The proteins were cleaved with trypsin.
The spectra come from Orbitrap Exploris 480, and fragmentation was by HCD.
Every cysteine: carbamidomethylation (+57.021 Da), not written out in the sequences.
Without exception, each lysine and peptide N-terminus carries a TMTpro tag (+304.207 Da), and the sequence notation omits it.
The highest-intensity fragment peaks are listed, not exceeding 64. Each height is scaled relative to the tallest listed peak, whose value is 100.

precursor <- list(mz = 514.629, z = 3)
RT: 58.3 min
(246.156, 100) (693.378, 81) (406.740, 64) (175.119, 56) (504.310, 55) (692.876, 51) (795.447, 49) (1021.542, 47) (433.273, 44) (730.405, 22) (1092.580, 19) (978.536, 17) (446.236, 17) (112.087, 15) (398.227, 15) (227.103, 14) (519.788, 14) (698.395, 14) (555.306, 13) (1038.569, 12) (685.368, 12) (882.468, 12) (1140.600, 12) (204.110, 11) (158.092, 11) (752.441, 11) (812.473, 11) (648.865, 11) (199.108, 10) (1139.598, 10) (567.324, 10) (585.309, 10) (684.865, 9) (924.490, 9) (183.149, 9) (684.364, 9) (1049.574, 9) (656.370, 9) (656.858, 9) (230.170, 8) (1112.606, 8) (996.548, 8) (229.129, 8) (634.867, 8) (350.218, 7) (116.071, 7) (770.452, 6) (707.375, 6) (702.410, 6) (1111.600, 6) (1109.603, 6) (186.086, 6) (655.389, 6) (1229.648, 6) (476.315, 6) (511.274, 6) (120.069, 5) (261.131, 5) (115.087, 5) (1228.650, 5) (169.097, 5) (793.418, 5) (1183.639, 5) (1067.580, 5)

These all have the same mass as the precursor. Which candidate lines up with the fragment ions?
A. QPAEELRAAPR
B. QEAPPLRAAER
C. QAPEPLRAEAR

Candidate C.

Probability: 99%
Annotation: 112.087 [R-NH3 immonium]; 158.092 [y1-NH3]; 169.097 [int. AP]; 175.119 [y1]; 199.108 [int. PE-CO]; 227.103 [int. PE]; 229.129 [y2-NH3]; 246.156 [y2]; 398.227 [y7-NH3²⁺]; 406.740 [y7²⁺]; 433.273 [b1]; 446.236 [y4]; 476.315 [a2]; 504.310 [b2]; 511.274 [y9-NH3²⁺]; 519.788 [y9²⁺]; 555.306 [y10²⁺]; 567.324 [int. PLRAE]; 585.309 [y5-NH3]; 648.865 [b9²⁺]; 698.395 [y6-NH3]; 702.410 [a4]; 730.405 [b4]; 795.447 [y7-NH3]; 812.473 [y7]; 924.490 [y8-NH3]; 1021.542 [y9-NH3]; 1038.569 [y9]; 1092.580 [y10-NH3]; 1109.603 [y10]